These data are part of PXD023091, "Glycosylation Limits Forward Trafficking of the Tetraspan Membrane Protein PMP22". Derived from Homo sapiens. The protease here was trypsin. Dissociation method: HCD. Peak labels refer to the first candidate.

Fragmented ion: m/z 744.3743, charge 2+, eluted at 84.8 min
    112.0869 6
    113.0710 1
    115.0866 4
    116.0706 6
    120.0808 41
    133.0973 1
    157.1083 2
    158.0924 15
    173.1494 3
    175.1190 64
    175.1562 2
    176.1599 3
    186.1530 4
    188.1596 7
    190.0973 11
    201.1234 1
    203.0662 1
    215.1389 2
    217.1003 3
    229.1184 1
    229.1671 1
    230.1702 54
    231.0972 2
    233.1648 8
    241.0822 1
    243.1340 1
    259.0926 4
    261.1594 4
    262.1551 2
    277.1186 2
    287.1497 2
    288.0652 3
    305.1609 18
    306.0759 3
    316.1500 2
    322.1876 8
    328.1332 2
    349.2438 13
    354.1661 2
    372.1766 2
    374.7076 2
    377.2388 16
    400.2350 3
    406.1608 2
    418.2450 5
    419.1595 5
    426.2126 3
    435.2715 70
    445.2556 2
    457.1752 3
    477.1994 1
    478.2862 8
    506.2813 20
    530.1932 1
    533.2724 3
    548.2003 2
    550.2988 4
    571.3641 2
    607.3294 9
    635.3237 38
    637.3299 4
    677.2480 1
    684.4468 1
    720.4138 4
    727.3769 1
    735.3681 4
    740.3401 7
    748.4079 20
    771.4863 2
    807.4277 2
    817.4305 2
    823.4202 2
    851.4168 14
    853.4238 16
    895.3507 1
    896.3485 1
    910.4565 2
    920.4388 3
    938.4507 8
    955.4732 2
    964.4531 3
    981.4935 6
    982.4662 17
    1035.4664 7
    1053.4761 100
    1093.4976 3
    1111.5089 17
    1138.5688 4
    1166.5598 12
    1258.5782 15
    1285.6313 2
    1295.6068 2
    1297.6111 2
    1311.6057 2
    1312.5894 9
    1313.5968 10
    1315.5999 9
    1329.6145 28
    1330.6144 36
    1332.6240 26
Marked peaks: y1 +R 175.12, y2 +F 322.19, y3 +L 435.27, y4 +D 550.30, y5 +S 637.33, y6 +C 740.34, y7 +L 853.42, y8 +E 982.47, y9 +E 1111.51, b1 +[+229.1629]-F 377.24, b2 +E 506.28, b3 +E 635.32, b4 +L 748.41, b5 +C 851.42, b6 +S 938.45, b7 +D 1053.48, b8 +L 1166.56, y1-H2O 157.11, y1-NH3 158.09, y2-NH3 305.16, y3-NH3 418.25, y4-NH3 533.27, y8-H2O 964.45, y9-H2O 1093.50, b6-H2O 920.44, b7-H2O 1035.47, b9-H2O 1295.61, a1 349.24, a2 478.29, a3 607.33, a4 720.41, a5 823.42, a6 910.46, a8 1138.57, parent-H2O²⁺ 735.37, DL-CO internal 201.12, SD internal 203.07, EL-CO internal 215.14, LC internal 217.10, DL internal 229.12, EE-CO internal 231.10, LF-CO internal 233.16, EE-H2O internal 241.08, EL internal 243.13, EE internal 259.09, LF internal 261.16, CSD-H2O internal 288.07, CSD internal 306.08, SDL internal 316.15, EEL-H2O internal 354.17, EEL internal 372.18, LCSD internal 419.16, immonium R-NH3 112.09, immonium F 120.08, whole tag 230.17
Top hit: [+229.1629]-FEELCSDLFR
Confidence: 0.99
Chemical formula: C64[13C]4H103N14[15N]O20S
Precursor error: +0.8 ppm
Share of listed intensity explained: 75%
Observed mass: 1486.734 Da
Order not shown by the fragments: none